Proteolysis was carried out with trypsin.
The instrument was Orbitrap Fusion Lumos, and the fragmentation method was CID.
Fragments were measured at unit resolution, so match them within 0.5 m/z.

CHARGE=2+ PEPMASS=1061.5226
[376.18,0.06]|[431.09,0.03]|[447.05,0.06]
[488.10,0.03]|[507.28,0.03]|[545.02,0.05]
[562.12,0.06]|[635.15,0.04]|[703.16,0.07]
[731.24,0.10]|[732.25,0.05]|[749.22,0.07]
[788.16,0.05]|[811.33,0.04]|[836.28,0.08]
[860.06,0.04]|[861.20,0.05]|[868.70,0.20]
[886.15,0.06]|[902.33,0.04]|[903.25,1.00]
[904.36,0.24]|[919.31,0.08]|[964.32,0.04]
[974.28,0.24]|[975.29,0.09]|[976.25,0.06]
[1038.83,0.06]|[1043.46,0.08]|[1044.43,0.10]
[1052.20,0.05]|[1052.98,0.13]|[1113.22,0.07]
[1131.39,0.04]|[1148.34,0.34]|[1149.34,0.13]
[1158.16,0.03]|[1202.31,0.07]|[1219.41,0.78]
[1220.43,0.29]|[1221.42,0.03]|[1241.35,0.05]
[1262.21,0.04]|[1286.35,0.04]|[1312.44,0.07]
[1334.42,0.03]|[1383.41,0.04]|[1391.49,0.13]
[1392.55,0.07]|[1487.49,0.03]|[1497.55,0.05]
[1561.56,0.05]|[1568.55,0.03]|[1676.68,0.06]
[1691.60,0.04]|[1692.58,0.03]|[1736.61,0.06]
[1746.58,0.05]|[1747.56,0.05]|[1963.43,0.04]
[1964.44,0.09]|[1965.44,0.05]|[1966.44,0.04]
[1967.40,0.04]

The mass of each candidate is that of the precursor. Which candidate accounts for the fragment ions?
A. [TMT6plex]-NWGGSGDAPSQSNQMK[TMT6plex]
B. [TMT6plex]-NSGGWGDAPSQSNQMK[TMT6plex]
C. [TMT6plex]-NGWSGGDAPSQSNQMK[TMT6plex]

B
Matched b and y ion counts: 18 for A, 22 for B and 19 for C.

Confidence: 99%
Ions assigned: 376.18 = y1 +K[TMT6plex], 507.28 = y2 +M, 635.15 = y3 +Q, 749.22 = y4 +N, 836.28 = y5 +S, 964.32 = y6 +Q, 1148.34 = y8 +PS, 1219.41 = y9 +A, 1334.42 = y10 +D, 1391.49 = y11 +G, 1691.60 = y14 +GGW, 431.09 = b2 +[TMT6plex]-NS, 488.10 = b3 +G, 545.02 = b4 +G, 731.24 = b5 +W, 788.16 = b6 +G, 903.25 = b7 +D, 974.28 = b8 +A, 1286.35 = b11 +PSQ, 1487.49 = b13 +SN, 1746.58 = b15 +QM, 1131.39 = y8-NH3, 886.15 = b7-NH3, 703.16 = a5, 904.36 = b7 isotope, 975.29 = b8 isotope, 1149.34 = y8 isotope, 1220.43 = y9 isotope, 1392.55 = y11 isotope, 1692.58 = y14 isotope, 1747.56 = b15 isotope